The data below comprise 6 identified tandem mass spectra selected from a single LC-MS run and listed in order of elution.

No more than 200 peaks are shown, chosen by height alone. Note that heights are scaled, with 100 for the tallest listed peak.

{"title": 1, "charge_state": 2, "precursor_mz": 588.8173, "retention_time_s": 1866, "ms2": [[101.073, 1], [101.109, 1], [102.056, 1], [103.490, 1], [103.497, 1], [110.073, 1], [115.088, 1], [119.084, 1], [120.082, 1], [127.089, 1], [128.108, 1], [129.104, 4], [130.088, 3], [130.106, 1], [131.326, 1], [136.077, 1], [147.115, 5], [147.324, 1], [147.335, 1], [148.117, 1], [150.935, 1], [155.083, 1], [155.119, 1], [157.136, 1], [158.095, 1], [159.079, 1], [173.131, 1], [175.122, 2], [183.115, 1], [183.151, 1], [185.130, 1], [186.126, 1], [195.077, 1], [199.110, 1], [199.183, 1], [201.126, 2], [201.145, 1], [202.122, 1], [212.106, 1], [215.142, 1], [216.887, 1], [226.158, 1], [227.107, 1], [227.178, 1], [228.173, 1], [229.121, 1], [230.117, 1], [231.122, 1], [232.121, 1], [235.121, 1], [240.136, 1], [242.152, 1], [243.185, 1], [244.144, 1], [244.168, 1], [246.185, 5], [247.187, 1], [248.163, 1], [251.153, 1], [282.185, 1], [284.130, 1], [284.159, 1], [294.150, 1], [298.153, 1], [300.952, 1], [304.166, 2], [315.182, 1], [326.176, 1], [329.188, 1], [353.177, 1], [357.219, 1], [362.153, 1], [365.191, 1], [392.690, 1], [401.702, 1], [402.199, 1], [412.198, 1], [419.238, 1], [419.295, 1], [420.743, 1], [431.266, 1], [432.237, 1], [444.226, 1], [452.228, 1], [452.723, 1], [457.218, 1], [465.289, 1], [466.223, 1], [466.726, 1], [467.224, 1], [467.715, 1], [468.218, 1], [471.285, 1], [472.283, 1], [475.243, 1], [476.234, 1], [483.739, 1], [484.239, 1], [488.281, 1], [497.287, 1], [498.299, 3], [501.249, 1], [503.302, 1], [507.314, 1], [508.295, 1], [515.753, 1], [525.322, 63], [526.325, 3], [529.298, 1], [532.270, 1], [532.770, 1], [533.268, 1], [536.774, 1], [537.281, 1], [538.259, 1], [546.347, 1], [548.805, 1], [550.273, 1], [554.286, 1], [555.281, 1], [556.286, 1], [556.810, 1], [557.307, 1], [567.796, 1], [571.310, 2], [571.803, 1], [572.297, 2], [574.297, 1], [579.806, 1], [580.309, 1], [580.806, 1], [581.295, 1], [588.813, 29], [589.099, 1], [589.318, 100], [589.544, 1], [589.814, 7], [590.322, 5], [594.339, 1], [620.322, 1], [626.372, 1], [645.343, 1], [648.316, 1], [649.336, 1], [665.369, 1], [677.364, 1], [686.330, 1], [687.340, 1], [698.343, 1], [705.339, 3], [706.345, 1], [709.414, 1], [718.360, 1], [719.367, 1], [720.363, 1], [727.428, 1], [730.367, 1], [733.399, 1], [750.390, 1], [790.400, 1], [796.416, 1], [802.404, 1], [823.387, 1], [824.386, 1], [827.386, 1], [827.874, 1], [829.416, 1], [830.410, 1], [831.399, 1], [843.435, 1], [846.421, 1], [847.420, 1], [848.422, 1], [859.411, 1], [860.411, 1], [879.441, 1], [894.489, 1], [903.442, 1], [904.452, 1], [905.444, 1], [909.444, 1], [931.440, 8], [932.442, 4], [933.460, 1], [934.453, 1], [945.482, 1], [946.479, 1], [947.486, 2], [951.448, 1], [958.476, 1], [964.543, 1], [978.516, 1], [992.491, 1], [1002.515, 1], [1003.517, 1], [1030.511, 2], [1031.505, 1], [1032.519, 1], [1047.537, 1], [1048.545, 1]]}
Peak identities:
ion	m/z
y1 +K	147.115
y2 +V	246.185
y4 +PE	472.283
y5 +G	529.298
y7 +GF	733.399
b2 +SR	244.144
b3 +A	315.182
b4 +E	444.226
b5 +G	501.249
b6 +F	648.316
b7 +G	705.339
b7^2+	353.177
b8 +P	802.404
b8^2+	401.702
b9 +E	931.440
b9^2+	466.223
b10 +V	1030.511
b10^2+	515.753
y1-H2O	129.104
y1-NH3	130.088
y2-H2O	228.173
y3-H2O	357.219
b3-NH3	298.153
b9-H2O^2+	457.218
a6	620.322
a9	903.442
a10	1002.515
parent-H2O^2+	579.806
parent^2+	588.813
internal GPE	284.130
internal PEV	326.176
imm K	101.109
imm E	102.056
imm F	120.082
y1-H2O iso1	130.106
y1 iso1	148.117
y2 iso1	247.187
b8^2+ iso1	402.199
b9^2+ iso1	466.726
parent-H2O^2+ iso1	580.309
parent-H2O^2+ iso2	580.806
b7 iso1	706.345
a9 iso1	904.452
b9 iso1	932.442
a10 iso1	1003.517
Top hit: SRAEGFGPEVK [0.90]
Precursor error: +22.6 ppm
Matched intensity: 24%
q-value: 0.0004
Order taken from the database: S1-R2

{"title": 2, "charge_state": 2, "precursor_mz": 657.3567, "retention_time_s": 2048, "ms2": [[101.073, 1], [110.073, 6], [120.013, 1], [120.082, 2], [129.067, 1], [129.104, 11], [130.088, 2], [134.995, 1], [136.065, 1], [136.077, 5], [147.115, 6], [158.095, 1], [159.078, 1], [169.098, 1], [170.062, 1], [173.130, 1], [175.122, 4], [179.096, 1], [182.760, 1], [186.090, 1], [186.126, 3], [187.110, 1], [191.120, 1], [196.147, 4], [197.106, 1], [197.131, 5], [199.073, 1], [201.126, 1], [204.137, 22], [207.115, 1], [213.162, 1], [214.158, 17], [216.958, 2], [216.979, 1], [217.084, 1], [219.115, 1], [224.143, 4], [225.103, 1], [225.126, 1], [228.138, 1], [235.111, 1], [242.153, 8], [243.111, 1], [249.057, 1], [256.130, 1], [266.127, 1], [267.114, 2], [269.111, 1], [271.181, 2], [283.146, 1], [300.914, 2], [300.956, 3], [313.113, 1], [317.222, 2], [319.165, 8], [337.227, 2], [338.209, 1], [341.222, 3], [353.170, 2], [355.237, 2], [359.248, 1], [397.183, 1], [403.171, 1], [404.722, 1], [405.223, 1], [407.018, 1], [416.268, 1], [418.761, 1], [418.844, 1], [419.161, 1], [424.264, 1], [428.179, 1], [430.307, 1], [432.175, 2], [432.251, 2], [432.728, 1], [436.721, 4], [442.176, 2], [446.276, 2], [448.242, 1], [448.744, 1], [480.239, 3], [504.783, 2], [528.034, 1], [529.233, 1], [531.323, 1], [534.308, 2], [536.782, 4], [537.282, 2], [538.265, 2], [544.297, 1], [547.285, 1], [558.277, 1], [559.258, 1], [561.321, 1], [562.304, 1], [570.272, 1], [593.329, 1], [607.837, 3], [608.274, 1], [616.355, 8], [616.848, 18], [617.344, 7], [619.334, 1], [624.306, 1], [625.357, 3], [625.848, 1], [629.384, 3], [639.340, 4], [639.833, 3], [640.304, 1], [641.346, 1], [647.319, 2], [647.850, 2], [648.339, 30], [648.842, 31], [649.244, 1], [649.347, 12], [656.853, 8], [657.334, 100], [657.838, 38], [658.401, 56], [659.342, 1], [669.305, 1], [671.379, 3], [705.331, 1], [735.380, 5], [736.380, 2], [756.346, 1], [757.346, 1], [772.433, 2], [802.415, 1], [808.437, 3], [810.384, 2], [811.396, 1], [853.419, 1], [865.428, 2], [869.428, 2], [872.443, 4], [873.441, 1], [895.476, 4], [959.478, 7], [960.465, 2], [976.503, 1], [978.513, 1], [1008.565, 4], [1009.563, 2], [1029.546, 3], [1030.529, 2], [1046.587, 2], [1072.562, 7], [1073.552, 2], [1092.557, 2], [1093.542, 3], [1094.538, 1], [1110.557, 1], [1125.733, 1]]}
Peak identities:
ion	m/z
y1 +K	147.115
y2 +G	204.137
y3 +D	319.165
y4 +L	432.251
y5 +V	531.323
y7 +GM(+15.99)	735.380
y8 +H	872.443
y8^2+	436.721
y9 +S	959.478
y9^2+	480.239
y10 +L	1072.562
y10^2+	536.782
y11^2+ +I	593.329
b2 +QI	242.153
b3 +L	355.237
y1-H2O	129.104
y1-NH3	130.088
y2-H2O	186.126
y2-NH3	187.110
y7-CH4SO	671.379
y8-CH4SO	808.437
y8-CH4SO^2+	404.722
y9-CH4SO	895.476
y9-CH4SO^2+	448.242
y10-CH4SO	1008.565
y10-CH4SO^2+	504.783
b2-H2O	224.143
b2-NH3	225.126
b3-H2O	337.227
b3-NH3	338.209
b4-H2O	424.264
b5-H2O	561.321
b5-NH3	562.304
b6-NH3	619.334
b8-NH3	865.428
b8-H2O^2+	432.728
b9-NH3	978.513
b10-H2O	1092.557
b10-NH3	1093.542
b10-NH3^2+	547.285
a1	101.073
a2	214.158
parent-CH4SO^2+	625.357
parent-NH3^2+	648.842
internal LS-CO	173.130
internal SH-CO	197.106
internal LS	201.126
internal VL	213.162
internal SH	225.103
imm H	110.073
y8-CH4SO^2+ iso1	405.223
y9-CH4SO^2+ iso1	448.744
y10^2+ iso1	537.282
parent-NH3^2+ iso1	649.347
y7 iso1	736.380
y8 iso1	873.441
y10-CH4SO iso1	1009.563
b10-NH3 iso1	1094.538
Top hit: QILSHGM(+15.99)VLDGK [0.99]
Precursor error: +13.6 ppm
Matched intensity: 36%
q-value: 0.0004
Order taken from the database: G6-M7

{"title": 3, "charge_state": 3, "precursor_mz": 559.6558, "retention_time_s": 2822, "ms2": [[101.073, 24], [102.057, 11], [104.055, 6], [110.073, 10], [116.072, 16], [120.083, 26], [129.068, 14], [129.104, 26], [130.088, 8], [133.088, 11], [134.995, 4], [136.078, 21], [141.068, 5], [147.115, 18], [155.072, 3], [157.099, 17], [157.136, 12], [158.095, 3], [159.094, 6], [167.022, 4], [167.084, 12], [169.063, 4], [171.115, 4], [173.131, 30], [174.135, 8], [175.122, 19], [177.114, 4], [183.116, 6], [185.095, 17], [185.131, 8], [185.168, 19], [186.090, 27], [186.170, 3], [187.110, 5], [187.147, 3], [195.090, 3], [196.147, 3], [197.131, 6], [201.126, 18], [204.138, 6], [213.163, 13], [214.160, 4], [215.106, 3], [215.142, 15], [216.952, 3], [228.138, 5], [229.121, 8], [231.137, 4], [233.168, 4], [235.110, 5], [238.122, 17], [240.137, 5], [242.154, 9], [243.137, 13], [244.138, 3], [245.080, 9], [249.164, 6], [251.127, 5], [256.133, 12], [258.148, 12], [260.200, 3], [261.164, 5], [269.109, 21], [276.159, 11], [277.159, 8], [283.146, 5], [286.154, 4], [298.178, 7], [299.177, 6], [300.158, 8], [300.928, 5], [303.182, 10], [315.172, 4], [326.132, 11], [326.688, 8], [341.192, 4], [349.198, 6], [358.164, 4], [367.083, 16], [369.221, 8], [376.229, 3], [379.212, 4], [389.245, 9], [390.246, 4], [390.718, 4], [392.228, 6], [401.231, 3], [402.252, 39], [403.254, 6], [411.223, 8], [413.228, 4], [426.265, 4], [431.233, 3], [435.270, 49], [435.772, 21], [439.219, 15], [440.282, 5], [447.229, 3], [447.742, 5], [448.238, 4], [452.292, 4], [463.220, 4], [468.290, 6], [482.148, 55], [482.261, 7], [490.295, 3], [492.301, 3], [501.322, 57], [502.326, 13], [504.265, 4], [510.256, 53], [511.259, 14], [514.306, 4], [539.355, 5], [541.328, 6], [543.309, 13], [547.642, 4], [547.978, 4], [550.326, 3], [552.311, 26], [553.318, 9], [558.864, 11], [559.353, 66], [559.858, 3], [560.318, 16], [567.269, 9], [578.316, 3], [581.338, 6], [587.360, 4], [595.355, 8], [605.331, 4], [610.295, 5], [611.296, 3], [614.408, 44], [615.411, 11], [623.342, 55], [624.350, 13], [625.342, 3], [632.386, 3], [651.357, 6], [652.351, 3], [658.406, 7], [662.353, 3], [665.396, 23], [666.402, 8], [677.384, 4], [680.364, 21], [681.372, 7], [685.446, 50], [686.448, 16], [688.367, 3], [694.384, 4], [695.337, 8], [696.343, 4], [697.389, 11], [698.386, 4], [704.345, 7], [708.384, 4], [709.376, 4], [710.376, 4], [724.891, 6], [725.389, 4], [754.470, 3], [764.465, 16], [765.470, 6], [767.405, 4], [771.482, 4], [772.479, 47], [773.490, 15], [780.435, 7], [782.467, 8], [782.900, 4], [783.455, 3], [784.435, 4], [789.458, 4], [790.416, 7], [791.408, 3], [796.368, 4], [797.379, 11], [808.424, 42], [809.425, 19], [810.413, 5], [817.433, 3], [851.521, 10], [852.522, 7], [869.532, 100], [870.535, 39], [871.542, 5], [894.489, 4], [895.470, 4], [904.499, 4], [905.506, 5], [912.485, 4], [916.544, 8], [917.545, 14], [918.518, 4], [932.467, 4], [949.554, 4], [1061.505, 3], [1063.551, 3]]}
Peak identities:
ion	m/z
y1 +R	175.122
y2 +Q	303.182
y3 +V	402.252
y4 +V	501.322
y5 +L	614.408
y6 +A	685.446
y7 +S	772.479
y8 +P	869.532
y8^2+	435.270
b2 +MH	269.109
b3 +G	326.132
b4 +L	439.219
b5 +A	510.256
b6 +I	623.342
b7 +G	680.364
b8 +Q	808.424
b11 +PSA	1063.551
y1-NH3	158.095
y2-NH3	286.154
y7-H2O	754.470
y8-H2O	851.521
y8-H2O^2+	426.265
y9-H2O^2+	490.295
b6-H2O	605.331
b7-H2O	662.353
b8-H2O	790.416
a4	411.223
a5	482.261
a8	780.435
internal PS-CO	157.099
internal LA-CO	157.136
internal PS-H2O	167.084
internal GL	171.115
internal PS	185.095
internal LA	185.131
internal LV-CO	185.168
internal GQ	186.090
internal HG	195.090
internal LV	213.163
internal VQ	228.138
internal PSA-H2O	238.122
internal GLA	242.154
internal PSA	256.133
internal GQP	283.146
internal IGQ	299.177
internal PSAL	369.221
internal HGLA	379.212
internal PSALV	468.290
imm Q	101.073
imm M	104.055
imm H	110.073
internal LV-CO iso1	186.170
y3 iso1	403.254
y8^2+ iso1	435.772
y4 iso1	502.326
b5 iso1	511.259
y5 iso1	615.411
b6 iso1	624.350
b7 iso1	681.372
y6 iso1	686.448
b8 iso1	809.425
y8-H2O iso1	852.522
y8 iso1	870.535
y8 iso2	871.542
Top hit: MHGLAIGQPSALVVQR [0.99]
Precursor error: +15.7 ppm
Matched intensity: 51%
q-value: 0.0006
Order taken from the database: M1-H2

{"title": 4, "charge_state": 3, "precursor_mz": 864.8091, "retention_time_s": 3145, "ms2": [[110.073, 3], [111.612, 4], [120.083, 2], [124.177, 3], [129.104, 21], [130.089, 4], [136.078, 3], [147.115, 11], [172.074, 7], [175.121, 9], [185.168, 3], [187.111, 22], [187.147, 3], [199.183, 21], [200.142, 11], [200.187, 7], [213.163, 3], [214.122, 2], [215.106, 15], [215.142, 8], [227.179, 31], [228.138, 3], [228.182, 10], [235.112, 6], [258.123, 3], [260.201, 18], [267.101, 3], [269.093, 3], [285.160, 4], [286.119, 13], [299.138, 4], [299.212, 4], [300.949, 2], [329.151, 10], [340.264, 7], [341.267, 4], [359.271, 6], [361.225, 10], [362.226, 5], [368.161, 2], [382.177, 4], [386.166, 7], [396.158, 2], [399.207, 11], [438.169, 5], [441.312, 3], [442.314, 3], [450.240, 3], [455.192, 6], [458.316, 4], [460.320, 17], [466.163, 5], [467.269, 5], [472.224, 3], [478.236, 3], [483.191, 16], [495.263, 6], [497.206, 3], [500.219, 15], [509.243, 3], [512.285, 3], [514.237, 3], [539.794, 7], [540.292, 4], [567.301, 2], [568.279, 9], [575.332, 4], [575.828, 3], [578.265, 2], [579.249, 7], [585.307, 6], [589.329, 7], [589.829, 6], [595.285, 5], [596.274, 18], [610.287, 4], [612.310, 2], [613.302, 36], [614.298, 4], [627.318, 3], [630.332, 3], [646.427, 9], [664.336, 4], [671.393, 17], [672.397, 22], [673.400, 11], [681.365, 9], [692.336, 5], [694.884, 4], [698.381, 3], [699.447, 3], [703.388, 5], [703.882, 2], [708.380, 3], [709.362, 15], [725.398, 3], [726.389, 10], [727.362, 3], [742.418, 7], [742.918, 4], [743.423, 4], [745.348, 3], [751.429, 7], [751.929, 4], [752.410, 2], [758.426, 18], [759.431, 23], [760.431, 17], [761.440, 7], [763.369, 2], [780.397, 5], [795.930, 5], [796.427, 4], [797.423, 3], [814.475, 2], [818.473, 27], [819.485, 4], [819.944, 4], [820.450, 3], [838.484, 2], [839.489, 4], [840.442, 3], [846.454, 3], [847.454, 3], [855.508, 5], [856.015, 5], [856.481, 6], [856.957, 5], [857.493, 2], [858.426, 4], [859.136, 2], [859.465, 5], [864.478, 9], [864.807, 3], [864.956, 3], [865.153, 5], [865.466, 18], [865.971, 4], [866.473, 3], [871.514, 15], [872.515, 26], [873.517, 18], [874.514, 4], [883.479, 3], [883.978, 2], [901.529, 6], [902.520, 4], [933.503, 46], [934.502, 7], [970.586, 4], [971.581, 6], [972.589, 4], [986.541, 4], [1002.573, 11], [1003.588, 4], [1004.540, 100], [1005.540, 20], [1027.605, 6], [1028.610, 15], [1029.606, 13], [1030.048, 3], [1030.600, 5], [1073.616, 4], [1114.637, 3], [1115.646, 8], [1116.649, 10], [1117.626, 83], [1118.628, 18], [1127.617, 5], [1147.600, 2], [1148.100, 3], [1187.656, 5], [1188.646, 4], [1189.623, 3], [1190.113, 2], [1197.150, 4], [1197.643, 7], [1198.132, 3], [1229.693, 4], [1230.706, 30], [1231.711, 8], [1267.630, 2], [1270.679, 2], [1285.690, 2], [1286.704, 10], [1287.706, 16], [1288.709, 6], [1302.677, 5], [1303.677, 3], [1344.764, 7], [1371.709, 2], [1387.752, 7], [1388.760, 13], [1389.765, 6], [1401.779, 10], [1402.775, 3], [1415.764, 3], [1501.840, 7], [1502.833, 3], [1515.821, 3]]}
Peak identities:
ion	m/z
y1 +R	175.121
y4 +GLI	458.316
y8	901.529
y9 +T	1002.573
y10 +A	1073.616
y11 +N	1187.656
y12 +D	1302.677
y13 +L	1415.764
y16^2+ +HNV	883.479
y21^2+	1147.600
y22^2+ +V	1197.150
b2 +AK	200.142
b3 +V	299.212
b10^2+	539.794
b11^2+ +V	589.329
b13^2+ +LD	703.388
b15^2+ +NA	795.930
b16^2+ +T	846.454
b13-H2O	1387.752
parent-NH3^3+	859.136
parent^3+	864.807
imm H	110.073
b10^2+ iso1	540.292
b11^2+ iso1	589.829
b15^2+ iso1	796.427
parent-NH3^3+ iso1	859.465
y16^2+ iso1	883.978
y21^2+ iso1	1148.100
y22^2+ iso1	1197.643
y12 iso1	1303.677
Top hit: AKVETNAIHNVLDNATSDQLGLIR [0.90]
Precursor error: +14.9 ppm
Matched intensity: 9%
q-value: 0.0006
Order taken from the database: A1-K2, E4-I8, H9-N10, S17-L20, G21-I23
Apparently also in the isolation window: DVNGNLLADGDSVTVIK, 2+, precursor 865.47. Ions: y1 147.115, b2 215.106, y2 260.201, b3 329.151, y3 359.271, y4 460.320, b5 500.219, b6 613.302, y6 646.427, b7 726.389, b8 797.423, y8 818.473, y9 933.503, y10 1004.540, y11 1117.626, y12 1230.706, y13 1344.764, y14 1401.779, y15 1515.821

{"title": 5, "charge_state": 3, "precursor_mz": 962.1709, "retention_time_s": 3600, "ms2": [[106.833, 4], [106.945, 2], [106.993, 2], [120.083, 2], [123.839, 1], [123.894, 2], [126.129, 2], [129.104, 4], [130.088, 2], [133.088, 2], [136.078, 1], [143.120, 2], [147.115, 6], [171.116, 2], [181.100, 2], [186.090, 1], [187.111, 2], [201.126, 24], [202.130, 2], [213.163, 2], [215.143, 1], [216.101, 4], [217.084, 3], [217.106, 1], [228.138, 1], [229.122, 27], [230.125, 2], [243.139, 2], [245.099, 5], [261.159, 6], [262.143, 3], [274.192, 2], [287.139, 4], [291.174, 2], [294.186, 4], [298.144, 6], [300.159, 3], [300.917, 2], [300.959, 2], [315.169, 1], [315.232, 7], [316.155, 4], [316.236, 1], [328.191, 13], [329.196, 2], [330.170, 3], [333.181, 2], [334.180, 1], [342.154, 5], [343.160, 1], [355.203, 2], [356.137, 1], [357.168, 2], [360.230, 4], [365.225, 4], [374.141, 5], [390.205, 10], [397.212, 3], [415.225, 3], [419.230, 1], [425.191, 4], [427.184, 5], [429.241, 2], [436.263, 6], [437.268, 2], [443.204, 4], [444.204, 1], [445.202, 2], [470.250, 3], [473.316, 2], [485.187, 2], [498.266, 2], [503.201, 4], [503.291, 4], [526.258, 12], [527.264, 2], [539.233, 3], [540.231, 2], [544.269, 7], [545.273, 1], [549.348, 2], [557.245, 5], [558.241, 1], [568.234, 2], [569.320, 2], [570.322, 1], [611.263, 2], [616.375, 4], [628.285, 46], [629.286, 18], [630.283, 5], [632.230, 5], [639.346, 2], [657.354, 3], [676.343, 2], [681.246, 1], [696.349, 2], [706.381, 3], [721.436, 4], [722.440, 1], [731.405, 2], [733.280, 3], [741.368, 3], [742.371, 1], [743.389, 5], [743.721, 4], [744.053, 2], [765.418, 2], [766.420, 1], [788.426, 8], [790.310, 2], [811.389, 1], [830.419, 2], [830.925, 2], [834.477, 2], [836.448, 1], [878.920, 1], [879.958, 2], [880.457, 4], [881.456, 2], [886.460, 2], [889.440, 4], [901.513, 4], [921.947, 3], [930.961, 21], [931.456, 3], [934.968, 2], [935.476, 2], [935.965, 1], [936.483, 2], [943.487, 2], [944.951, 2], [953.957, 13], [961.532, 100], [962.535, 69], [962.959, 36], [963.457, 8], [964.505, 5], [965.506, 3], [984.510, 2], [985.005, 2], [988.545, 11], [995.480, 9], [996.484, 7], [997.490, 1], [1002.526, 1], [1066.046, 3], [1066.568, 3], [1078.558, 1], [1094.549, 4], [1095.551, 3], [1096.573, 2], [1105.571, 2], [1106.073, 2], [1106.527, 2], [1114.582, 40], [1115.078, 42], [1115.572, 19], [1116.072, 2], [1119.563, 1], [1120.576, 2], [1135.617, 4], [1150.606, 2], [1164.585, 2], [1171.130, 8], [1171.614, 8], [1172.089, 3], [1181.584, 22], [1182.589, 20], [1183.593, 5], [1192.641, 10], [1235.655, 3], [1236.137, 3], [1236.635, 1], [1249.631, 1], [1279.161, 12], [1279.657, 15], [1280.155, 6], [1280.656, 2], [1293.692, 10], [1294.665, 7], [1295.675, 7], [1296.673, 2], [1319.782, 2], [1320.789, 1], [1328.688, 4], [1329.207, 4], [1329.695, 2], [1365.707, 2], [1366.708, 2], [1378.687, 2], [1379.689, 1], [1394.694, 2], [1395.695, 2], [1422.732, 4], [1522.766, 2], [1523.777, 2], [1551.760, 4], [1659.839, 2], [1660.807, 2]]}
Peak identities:
ion	m/z
y1 +K	147.115
y3 +GG	261.159
y4 +V	360.230
y5 +L	473.316
y7 +TF	721.436
y11	1150.606
y14 +KDE	1522.766
y15 +H	1659.839
y15^2+	830.419
y16^2+ +V	879.958
y20^2+	1066.046
y21^2+ +P	1114.582
y22^2+ +L	1171.130
y24^2+ +SE	1279.161
y25^2+ +V	1328.688
b2 +DI	229.122
b3 +V	328.191
b4 +S	415.225
b5 +E	544.269
b6 +L	657.354
y1-H2O	129.104
y1-NH3	130.088
y2-NH3	187.111
y21-H2O^2+	1105.571
b4-H2O	397.212
b5-H2O	526.258
b6-H2O	639.346
a2	201.126
internal VSE-H2O	298.144
internal VSE	316.155
internal SEL	330.170
internal IVSE	429.241
internal PGAMI	470.250
internal PGAMIV	569.320
imm F	120.083
a2 iso1	202.130
b2 iso1	230.125
b3 iso1	329.196
b5-H2O iso1	527.264
b5 iso1	545.273
internal PGAMIV iso1	570.322
y7 iso1	722.440
y15^2+ iso1	830.925
y21-H2O^2+ iso1	1106.073
y21^2+ iso1	1115.078
y21^2+ iso2	1115.572
y21^2+ iso3	1116.072
y24^2+ iso1	1279.657
y24^2+ iso2	1280.155
y24^2+ iso3	1280.656
y14 iso1	1523.777
Top hit: DIVSELPGAMIVHKDEWGADTFLVGGK [0.99]
Precursor error: +15.0 ppm
Matched intensity: 30%
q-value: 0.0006
Order taken from the database: D1-I2, G8-I11, K14-E16, W17-D20, T21-F22
Apparently also in the isolation window: M(+15.99)PEEETGFSLGDLLGADK, 2+, precursor 962.96. Ions: b2 245.099, y2 262.143, y3 333.181, b3 374.141, y4 390.205, y5 503.291, y6 616.375, b5 632.230, y7 731.405, b6 733.280, y8 788.426, y9 901.513, y10 988.545, y11 1135.617, y12 1192.641, y13 1293.692, y14 1422.732

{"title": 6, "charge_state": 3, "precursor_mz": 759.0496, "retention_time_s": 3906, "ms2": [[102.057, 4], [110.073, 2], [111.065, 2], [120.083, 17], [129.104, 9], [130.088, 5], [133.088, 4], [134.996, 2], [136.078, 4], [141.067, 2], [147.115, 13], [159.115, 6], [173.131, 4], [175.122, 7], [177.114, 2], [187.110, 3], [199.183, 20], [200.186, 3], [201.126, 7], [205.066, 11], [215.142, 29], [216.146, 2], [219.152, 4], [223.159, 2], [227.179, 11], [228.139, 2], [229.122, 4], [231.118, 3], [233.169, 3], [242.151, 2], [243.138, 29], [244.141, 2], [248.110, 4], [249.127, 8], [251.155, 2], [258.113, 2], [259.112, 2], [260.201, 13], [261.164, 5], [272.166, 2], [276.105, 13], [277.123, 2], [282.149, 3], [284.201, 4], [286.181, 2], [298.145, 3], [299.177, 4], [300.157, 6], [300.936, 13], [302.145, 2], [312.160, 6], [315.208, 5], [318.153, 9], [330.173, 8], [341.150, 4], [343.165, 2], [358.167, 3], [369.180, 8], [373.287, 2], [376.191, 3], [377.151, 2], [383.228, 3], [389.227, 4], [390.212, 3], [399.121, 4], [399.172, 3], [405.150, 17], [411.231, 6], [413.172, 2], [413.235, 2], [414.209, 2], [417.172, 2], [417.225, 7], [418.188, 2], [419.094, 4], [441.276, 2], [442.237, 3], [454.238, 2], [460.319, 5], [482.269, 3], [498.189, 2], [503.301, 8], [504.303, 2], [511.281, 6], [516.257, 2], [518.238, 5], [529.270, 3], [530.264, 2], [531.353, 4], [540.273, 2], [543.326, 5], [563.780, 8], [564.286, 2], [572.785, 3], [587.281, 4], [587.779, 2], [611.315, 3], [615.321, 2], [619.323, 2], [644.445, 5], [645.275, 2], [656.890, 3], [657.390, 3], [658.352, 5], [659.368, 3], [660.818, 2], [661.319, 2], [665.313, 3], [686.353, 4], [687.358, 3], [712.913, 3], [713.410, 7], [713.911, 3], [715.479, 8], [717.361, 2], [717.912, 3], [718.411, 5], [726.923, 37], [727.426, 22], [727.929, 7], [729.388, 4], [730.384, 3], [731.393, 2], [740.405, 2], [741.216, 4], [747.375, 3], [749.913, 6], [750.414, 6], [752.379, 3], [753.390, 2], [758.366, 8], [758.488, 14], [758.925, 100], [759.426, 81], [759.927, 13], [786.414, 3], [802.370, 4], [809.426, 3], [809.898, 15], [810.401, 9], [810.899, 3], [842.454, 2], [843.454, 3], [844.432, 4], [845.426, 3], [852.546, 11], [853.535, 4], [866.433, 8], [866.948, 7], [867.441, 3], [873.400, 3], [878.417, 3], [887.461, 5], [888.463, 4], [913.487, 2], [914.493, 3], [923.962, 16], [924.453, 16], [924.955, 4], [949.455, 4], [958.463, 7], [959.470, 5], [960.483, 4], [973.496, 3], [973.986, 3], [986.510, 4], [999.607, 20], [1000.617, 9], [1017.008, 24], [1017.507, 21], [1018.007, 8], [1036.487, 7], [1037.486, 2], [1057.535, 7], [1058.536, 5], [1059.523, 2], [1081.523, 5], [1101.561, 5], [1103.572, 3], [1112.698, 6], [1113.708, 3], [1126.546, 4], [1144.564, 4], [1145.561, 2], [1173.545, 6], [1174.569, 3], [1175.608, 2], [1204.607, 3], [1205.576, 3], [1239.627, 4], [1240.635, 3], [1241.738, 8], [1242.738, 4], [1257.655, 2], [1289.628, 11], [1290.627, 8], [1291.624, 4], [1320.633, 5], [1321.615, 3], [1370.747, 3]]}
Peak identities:
ion	m/z
y1 +R	175.122
y3 +SQ	390.212
y4 +I	503.301
y6 +ED	747.375
y7 +M	878.417
y8 +A	949.455
y9 +S	1036.487
y10 +H	1173.545
y10^2+	587.281
y11^2+ +F	660.818
y12^2+ +I	717.361
y14^2+ +GQ	809.898
y15^2+ +I	866.433
y16^2+ +D	923.962
y17^2+ +V	973.496
y18^2+ +S	1017.008
y19^2+ +E	1081.523
b2 +LE	243.138
b3 +S	330.173
b3-H2O	312.160
b4-H2O	411.231
a2	215.142
internal IGQ	299.177
internal EDI	358.167
internal QIF	389.227
imm E	102.057
imm H	110.073
imm F	120.083
a2 iso1	216.146
b2 iso1	244.141
y4 iso1	504.303
y10^2+ iso1	587.779
y11^2+ iso1	661.319
y14^2+ iso1	810.401
y14^2+ iso2	810.899
y18^2+ iso1	1017.507
y18^2+ iso2	1018.007
y9 iso1	1037.486
Top hit: LESVDIGQIFHSAMEDISQR [0.99]
Precursor error: +14.0 ppm
Matched intensity: 23%
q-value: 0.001
Order taken from the database: G7-Q8, E15-D16, S18-Q19
Apparently also in the isolation window: M(+15.99)GAEIFHALASILK, 2+, precursor 758.92. Ions: y1 147.115, b2 205.066, y2 260.201, b3 276.105, y3 373.287, b4 405.150, y4 460.319, b5 518.238, y6 644.445, y7 715.479, b7 802.370, y8 852.546, b8 873.400, y9 999.607, b10 1057.535, y10 1112.698, b11 1144.564, y11 1241.738, b12 1257.655

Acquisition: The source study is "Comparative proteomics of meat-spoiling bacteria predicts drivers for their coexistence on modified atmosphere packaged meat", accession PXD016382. Conditions of this sample: material: bacterial cells; medium: meat simulation medium; time: exponential growth phase. Protease used: trypsin. Fragment spectra were generated by HCD and measured on Q Exactive HF-X.